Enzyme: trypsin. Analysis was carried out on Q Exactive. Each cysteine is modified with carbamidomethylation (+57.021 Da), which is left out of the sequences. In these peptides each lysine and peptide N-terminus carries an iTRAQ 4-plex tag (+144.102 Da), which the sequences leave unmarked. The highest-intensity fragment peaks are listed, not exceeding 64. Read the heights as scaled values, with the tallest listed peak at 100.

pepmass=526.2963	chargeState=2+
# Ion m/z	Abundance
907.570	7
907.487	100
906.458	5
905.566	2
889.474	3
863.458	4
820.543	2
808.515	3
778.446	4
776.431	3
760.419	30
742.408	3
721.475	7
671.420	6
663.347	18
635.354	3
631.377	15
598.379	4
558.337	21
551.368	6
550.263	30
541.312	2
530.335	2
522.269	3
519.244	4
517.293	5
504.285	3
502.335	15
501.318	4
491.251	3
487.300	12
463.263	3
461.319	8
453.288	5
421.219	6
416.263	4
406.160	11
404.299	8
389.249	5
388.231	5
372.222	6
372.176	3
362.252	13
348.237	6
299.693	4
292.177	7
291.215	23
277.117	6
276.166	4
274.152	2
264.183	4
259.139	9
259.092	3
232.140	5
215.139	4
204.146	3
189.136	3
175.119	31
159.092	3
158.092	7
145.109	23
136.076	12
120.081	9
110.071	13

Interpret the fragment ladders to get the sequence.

The precursor sits at m/z 526.2963 with charge 2+, so the neutral mass is 1050.578 Da.

y-ion series, C-terminus onward, starting at 19.018 (water plus a proton):
y1 175.119: +156.101 = R
y2 276.166: +101.047 = T
y3 389.249: +113.083 = L/I
y4 502.335: +113.086 = L/I
y5 631.377: +129.042 = E
y6 760.419: +129.042 = E
Gap from the last y ion to MH+: 291.17 = F with the terminal +144.10

For the b series, read from the N-terminus and start from a proton (1.007):
b1 292.177: +291.170 = F with the terminal +144.10
b2 421.219: +129.042 = E
b3 550.263: +129.044 = E
b4 663.347: +113.084 = L/I
b5 776.431: +113.084 = L/I
Spacing between the final b ion and MH+ minus water: 257.14 = a gap consistent with R + T

The assignment is FEEILTR, and calculation gives its mass as 1050.583 Da. These steps cannot tell L from I.

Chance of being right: 0.99
Identified fragments: y1 175.119; y6 760.419; b3 550.263; whole tag 145.109; b4 663.347; y5 631.377; y4 502.335; y2-NH3 259.139; imm. F 120.081; b1 292.177; y1-NH3 158.092; b2 421.219; y3-NH3 372.222; y3 389.249; p-H2O^2 517.293; y2 276.166; a1 264.183; b5 776.431; y6-H2O 742.408; a3 522.269; internal-EEI 372.176; a4 635.354